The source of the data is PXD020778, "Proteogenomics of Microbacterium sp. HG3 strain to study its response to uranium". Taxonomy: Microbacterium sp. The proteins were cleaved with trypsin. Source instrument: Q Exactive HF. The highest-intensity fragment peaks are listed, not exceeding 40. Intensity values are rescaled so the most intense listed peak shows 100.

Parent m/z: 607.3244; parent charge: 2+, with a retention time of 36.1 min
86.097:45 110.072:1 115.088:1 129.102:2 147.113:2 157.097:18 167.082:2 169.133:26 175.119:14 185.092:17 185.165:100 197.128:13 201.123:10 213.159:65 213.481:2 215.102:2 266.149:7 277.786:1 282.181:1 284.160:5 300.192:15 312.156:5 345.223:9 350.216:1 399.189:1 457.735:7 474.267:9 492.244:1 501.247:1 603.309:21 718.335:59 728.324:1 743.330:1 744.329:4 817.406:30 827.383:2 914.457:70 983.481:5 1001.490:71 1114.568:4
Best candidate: VLSPVDEEAVR
Confidence: 0.99
Other possibilities: n/a
Monoisotopic mass: 1212.6350 Da | Error: -0.6 ppm | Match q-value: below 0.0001 | Precursor neutral mass: 1212.634 Da
Identified fragments: [(86.097, "imm L/I"), (157.097, "internal SP-28"), (167.082, "internal SP-18"), (169.133, "internal PV-28"), (175.119, "y1"), (185.092, "internal SP"), (185.165, "a2"), (197.128, "internal PV"), (201.123, "internal LS"), (213.159, "b2"), (215.102, "internal VD"), (266.149, "internal SPV-18"), (282.181, "b3-18"), (284.160, "internal SPV"), (300.192, "b3"), (312.156, "internal PVD"), (345.223, "y3"), (399.189, "internal SPVD"), (457.735, "y8^2"), (474.267, "y4"), (492.244, "y9-18^2"), (501.247, "y9^2"), (603.309, "y5"), (718.335, "y6"), (817.406, "y7"), (914.457, "y8"), (983.481, "y9-18"), (1001.490, "y9"), (1114.568, "y10")]